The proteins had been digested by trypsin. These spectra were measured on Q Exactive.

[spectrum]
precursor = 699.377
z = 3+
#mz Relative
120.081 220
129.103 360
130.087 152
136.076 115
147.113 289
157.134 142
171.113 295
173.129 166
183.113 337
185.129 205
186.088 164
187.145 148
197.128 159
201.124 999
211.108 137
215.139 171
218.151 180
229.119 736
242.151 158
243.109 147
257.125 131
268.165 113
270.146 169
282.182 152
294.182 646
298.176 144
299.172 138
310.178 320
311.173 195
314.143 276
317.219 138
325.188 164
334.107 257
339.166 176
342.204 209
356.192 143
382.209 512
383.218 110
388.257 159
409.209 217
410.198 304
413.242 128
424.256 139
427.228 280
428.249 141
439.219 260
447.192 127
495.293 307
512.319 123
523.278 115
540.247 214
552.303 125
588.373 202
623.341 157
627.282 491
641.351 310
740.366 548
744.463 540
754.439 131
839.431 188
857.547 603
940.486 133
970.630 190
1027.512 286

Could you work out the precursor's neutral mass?
2095.109 Da, the result of (m/z minus 1.00728) times 3.

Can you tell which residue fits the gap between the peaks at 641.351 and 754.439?
Measured gap 113.088 versus residue mass 113.084: a match to leucine or isoleucine (L/I).

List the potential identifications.
EVVELAITTLSTVLSMDFK
P(correct): 99%

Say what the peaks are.
immonium F (120.081), y1-H2O (129.103), y1-NH3 (130.087), y1 (147.113), internal LA-CO (157.134), internal LA (185.129), internal IT-CO (187.145), internal IT-H2O (197.128), a2 (201.124), b2-H2O (211.108), internal IT (215.139), b2 (229.119), y2 (294.182), b3-H2O (310.178), y5^2 (314.143), internal SMD (334.107), internal VEL (342.204), y3 (409.209), internal VELA (413.242), b4-H2O (439.219), internal LSMD (447.192), y4 (540.247), b5-H2O (552.303), b6-H2O (623.341), y5 (627.282), b6 (641.351), y6 (740.366), b7 (754.439), y7 (839.431), y8 (940.486), y9 (1027.512)

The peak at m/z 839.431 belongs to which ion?
The peak at m/z 839.431 comes from y7, that is, the last 7 residues (VLSMDFK), charge 1+.

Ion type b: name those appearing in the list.
b2, b6 and b7.